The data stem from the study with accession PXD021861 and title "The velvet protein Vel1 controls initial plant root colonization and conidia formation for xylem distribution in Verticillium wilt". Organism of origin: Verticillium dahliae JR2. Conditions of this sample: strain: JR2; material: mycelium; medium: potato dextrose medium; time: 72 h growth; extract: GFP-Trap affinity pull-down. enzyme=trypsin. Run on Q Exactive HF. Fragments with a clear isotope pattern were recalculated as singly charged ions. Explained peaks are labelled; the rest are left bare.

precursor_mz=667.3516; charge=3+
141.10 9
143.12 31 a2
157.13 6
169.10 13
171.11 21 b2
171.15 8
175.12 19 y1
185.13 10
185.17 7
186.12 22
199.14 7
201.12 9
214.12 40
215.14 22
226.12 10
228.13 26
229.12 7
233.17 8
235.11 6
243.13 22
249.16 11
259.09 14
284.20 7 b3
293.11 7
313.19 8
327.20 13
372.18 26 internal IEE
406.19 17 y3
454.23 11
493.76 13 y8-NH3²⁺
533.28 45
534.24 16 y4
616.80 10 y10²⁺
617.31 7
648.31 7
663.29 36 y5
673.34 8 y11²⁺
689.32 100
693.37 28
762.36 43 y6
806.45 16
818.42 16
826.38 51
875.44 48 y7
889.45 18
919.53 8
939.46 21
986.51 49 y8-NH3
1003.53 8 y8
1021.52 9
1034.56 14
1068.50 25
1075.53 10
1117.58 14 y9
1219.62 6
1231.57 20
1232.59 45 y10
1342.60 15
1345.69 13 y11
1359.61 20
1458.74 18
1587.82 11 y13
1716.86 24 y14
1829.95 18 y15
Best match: AVIEEILDNKLVEQC(+57.02)AR
Chance of being right: 0.99
Runners-up: nothing close
Modifications: carbamidomethylation on C15; Chemical formula: C85H146N24O29S; Theoretical neutral mass: 1999.0408 Da; Error: -3.9 ppm; Intensity explained: 39%; Bonds covered: 13 of 16; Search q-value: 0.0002; Protein match: 4-aminobutyrate aminotransferase (BJF96_g9582, A0A2J8CPC2)